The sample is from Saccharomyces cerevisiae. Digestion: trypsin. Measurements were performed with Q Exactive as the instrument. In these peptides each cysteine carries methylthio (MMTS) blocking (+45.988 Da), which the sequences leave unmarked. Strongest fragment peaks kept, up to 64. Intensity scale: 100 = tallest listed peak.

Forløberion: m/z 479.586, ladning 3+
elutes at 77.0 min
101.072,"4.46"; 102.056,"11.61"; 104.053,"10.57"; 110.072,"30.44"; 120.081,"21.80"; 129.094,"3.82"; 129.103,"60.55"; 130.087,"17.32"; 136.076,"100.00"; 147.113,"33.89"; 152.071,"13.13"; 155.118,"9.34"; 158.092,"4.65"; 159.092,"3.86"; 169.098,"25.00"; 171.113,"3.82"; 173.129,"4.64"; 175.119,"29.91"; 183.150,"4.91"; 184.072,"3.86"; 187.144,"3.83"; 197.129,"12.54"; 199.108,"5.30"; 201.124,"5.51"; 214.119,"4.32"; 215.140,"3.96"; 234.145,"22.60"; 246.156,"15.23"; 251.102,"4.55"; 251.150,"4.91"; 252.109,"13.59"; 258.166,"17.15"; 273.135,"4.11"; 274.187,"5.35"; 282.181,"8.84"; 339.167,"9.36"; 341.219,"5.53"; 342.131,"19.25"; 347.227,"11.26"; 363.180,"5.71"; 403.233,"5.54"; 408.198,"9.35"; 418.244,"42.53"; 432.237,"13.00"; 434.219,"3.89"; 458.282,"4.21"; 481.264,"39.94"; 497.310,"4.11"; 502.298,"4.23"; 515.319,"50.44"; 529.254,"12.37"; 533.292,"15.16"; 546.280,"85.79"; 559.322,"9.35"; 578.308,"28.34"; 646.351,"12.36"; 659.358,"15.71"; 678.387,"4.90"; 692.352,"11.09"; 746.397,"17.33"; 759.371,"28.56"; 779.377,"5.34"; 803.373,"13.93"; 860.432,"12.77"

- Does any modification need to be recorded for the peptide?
  Modifications to report: none.

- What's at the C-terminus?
  Lysine (K).

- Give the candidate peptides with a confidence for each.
  KFAAPEDYPAISK
How sure: almost certain, 99%

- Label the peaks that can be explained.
  imm Y (136.076) | y1-18 (129.103) | y5 (515.319) | b4 (418.244) | y1 (147.113) | b7 (759.371) | y2 (234.145) | imm F (120.081) | int(PED) (342.131) | y1-17 (130.087) | y5^2 (258.166) | imm E (102.056) | y3 (347.227) | int(PAI) (282.181) | y4-17^2 (201.124) | y6 (678.387) | y5-18 (497.310)

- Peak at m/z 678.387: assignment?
  The identity of the m/z 678.387 peak is y6: the last 6 residues (YPAISK), charge 1+.

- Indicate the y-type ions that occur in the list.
  y1, y2, y3, y5 and y6.

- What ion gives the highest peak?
  The ion observed at m/z 136.076 is imm Y. It represents the immonium ion of tyrosine.

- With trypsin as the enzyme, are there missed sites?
  The number of missed sites is 1: after K1.